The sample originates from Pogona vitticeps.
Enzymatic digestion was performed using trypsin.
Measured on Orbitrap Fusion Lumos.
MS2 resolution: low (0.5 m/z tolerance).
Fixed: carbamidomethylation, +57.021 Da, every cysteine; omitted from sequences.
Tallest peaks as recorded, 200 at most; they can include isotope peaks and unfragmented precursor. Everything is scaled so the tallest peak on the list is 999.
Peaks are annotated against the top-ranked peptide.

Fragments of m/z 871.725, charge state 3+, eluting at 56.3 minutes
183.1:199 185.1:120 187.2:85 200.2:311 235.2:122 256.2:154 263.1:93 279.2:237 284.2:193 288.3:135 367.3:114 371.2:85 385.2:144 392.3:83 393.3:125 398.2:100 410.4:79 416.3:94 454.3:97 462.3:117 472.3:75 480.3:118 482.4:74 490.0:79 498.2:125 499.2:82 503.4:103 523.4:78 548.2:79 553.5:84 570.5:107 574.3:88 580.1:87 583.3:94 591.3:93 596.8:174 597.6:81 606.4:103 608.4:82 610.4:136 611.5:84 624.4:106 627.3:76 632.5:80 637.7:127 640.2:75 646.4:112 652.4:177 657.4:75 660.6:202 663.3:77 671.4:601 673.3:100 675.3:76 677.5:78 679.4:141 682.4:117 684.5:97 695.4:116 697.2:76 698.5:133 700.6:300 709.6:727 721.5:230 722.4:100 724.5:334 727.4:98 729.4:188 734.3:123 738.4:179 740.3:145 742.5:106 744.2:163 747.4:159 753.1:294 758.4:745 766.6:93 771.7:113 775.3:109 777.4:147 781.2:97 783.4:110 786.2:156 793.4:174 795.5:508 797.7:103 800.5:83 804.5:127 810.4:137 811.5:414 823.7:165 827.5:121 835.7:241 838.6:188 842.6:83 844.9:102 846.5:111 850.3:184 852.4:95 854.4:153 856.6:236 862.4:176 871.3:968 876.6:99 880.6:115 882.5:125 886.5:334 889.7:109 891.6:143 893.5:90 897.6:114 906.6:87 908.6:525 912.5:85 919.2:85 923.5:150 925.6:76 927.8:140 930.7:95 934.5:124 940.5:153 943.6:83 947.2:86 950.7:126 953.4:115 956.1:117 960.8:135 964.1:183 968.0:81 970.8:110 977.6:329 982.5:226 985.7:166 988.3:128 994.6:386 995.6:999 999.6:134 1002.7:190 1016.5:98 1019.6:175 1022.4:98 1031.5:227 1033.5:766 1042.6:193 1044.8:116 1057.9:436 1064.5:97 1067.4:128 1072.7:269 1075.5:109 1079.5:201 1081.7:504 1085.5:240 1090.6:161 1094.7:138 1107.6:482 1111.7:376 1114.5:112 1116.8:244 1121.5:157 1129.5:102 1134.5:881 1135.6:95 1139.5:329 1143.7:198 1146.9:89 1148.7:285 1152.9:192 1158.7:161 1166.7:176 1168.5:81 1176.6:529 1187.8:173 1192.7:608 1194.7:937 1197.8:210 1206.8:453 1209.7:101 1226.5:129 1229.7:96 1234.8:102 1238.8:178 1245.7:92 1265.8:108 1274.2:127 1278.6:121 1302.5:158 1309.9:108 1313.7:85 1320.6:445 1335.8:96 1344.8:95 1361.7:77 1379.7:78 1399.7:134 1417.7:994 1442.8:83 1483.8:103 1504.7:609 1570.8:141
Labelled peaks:
- y4, 583.3
- y5 +V, 682.4
- y6 +K, 810.4
- y7 +D, 925.6
- y8 +G, 982.5
- y9²⁺ +L, 548.2
- y10 +P, 1192.7
- y11 +Q, 1320.6
- y12 +Y, 1483.8
- y12²⁺, 742.5
- y13 +S, 1570.8
- y14²⁺ +V, 835.7
- y16³⁺ +TM(ox), 640.2
- y18²⁺ +GS, 1031.5
- y19²⁺ +C, 1111.7
- b2 +MM, 263.1
- b3 +E, 392.3
- b15²⁺, 844.9
Suggested sequence: MMECGSTM(ox)VSYQPLGDKVNFFR
Confidence: 80%
Lower-ranked matches: MM(ox)ECGSTMVSYQPLGDKVNFFR, probability 10%; M(ox)MECGSTMVSYQPLGDKVNFFR, probability 5%
Protein: Glutamate decarboxylase 2 (GAD2, A0A6J0UD59); Protein positions: 536-557; Taxon: Pogona vitticeps